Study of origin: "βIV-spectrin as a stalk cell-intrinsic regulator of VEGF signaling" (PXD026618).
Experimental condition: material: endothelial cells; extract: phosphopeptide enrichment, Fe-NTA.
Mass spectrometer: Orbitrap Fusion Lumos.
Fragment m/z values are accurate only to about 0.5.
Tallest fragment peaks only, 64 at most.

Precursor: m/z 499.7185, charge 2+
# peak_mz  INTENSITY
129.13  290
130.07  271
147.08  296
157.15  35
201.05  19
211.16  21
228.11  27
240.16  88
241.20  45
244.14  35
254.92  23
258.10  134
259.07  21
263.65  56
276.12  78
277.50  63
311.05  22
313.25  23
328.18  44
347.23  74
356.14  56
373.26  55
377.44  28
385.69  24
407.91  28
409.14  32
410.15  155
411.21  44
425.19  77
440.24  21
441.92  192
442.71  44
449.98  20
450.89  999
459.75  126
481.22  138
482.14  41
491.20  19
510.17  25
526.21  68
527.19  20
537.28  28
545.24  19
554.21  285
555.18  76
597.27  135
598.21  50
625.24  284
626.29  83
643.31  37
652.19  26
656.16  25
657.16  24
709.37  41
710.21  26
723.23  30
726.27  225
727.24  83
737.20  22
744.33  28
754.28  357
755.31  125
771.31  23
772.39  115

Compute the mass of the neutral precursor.
With 1.00728 as the proton mass, (m/z − 1.00728) × 2 = 997.422 Da.

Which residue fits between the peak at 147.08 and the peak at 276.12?
Peak-to-peak difference 129.04; matches glutamate (E), residue mass 129.04.

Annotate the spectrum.
y(1): 147.08
y(2): 276.12
y(3): 347.23
y(5): 643.31
y(6): 771.31
b(2): 228.11
b(3): 356.14
b(5): 652.19
b(6): 723.23
y(2)-H2O: 258.10
y(5)-H3PO4: 545.24
y(7)-H3PO4: 744.33
b(2)-NH3: 211.16
b(4)-H3PO4: 425.19
b(5)-H3PO4: 554.21
b(7)-H3PO4: 754.28
a(3): 328.18
a(1) or y(1)-H2O: 129.13
b(6)-H3PO4 or y(5)-H2O: 625.24
prec-H3PO4++: 450.89
b(5)-H3PO4 isotope: 555.18
b(7)-H3PO4 isotope: 755.31

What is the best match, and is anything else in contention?
RAQS[Phospho]EAEK (99%)